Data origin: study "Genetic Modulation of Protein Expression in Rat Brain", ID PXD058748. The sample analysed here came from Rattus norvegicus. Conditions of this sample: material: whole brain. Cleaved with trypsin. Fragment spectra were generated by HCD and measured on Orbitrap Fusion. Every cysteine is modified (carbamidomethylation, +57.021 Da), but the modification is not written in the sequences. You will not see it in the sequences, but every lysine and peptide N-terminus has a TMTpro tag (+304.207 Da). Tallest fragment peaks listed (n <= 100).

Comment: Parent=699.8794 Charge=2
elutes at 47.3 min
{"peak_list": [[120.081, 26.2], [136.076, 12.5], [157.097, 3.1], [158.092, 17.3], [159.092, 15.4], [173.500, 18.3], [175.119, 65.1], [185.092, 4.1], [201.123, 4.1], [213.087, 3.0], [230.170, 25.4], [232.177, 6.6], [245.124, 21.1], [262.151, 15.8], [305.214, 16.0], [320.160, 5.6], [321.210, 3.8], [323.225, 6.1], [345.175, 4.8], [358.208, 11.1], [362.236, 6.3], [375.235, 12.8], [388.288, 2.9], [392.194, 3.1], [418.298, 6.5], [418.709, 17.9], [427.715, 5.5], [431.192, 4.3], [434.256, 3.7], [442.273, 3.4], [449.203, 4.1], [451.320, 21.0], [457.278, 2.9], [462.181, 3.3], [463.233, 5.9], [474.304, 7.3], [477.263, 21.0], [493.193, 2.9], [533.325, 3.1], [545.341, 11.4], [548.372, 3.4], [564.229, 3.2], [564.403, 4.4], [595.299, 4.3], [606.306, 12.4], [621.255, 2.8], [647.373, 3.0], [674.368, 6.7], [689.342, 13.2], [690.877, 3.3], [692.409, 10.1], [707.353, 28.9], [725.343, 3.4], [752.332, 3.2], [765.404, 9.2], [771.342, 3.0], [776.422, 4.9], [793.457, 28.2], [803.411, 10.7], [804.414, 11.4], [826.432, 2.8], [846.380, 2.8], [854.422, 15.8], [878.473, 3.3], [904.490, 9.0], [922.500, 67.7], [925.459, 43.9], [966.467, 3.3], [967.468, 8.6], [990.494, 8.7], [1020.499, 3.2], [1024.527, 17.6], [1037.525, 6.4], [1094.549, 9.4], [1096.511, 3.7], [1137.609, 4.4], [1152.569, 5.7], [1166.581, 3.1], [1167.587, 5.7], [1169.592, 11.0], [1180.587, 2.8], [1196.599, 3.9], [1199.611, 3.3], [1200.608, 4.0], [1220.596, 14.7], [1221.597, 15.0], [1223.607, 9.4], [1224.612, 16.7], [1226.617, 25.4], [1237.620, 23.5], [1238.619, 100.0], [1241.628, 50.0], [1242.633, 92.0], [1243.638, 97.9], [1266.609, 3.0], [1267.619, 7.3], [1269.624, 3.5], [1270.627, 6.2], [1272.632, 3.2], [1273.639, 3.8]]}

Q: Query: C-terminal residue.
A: Residue: arginine (R).

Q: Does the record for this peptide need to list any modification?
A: No, there is none to report.

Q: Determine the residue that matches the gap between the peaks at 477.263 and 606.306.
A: Taking the difference yields 129.043, in agreement with glutamate (E), residue mass 129.043.

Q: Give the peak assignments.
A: 120.08 imm F; 158.09 y1-NH3+; 175.12 y1+; 245.12 y2-NH3+; 262.15 y2+; 305.21 tag ion; 320.16 int TFA; 358.21 y3-NH3+; 362.24 b1+; 375.24 y3+; 449.20 int ETFA; 457.28 y4-NH3+; 474.30 y4+; 477.26 b2+; 493.19 int DETF; 545.34 y5+; 606.31 b3+; 689.34 b4-H2O+; 690.88 parent-H2O++; 692.41 y6+; 707.35 b4+; 793.46 y7+; 826.43 a5+; 854.42 b5+; 904.49 y8-H2O+; 922.50 y8+; 925.46 b6+; 1020.50 y9-NH3+; 1024.53 b7+; 1037.53 y9+; 1137.61 b8+

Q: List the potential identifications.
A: GDETFAVLSR (confidence 0.99)

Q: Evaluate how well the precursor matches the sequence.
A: The theoretical value, m/z 699.8810, yields a relative error of -2.3 ppm.